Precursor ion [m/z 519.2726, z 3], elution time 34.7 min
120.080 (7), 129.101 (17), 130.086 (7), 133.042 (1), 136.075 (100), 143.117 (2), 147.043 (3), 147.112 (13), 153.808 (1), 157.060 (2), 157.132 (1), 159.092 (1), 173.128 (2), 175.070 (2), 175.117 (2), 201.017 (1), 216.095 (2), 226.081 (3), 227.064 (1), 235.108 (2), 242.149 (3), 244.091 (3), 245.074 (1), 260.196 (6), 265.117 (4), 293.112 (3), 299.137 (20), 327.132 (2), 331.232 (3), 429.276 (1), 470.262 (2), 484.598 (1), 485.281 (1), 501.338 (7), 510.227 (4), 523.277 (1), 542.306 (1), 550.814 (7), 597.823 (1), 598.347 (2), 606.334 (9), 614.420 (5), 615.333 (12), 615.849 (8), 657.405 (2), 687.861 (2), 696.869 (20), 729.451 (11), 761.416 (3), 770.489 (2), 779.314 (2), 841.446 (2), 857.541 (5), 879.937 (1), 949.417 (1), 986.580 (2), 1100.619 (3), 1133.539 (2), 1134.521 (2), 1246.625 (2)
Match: YYENEKDLGLALK
How sure: near certain, 99%
Modified residues: none; Elemental formula: C71H110N16O23; Calculated mass: 1554.7930 Da; Mass error: +1.9 ppm; Share of listed intensity explained: 80%; Cleavages seen: 11 of 12; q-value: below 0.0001; Organism: Caenorhabditis elegans; Observed mass: 1554.796 Da
Annotated peaks:
* 147.112 = y(1)
* 260.196 = y(2)
* 331.232 = y(3)
* 501.338 = y(5)
* 614.420 = y(6)
* 729.451 = y(7)
* 857.541 = y(8)
* 429.276 = y(8)²⁺
* 986.580 = y(9)
* 1100.619 = y(10)
* 550.814 = y(10)²⁺
* 615.333 = y(11)²⁺
* 696.869 = y(12)²⁺
* 327.132 = b(2)
* 129.101 = y(1)-H2O
* 130.086 = y(1)-NH3
* 485.281 = y(9)-NH3²⁺
* 542.306 = y(10)-NH3²⁺
* 606.334 = y(11)-H2O²⁺
* 687.861 = y(12)-H2O²⁺
* 299.137 = a(2)
* 216.095 = internal EN-CO
* 226.081 = internal EN-H2O
* 242.149 = internal GLA
* 244.091 = internal EN
* 265.117 = internal YE-CO
* 293.112 = internal YE
* 136.075 = imm(Y)

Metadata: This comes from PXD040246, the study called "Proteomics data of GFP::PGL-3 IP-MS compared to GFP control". The sample originates from Caenorhabditis elegans. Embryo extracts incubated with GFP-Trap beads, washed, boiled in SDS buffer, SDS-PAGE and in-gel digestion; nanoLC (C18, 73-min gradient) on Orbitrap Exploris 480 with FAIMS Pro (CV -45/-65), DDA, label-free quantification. The sample: material: embryos; treatment: heat stress (26 °C); extract: GFP-Trap immunoprecipitation. Protein cleavage by trypsin. The mass spectrometer used was Orbitrap Exploris 480, with HCD as the fragmentation method.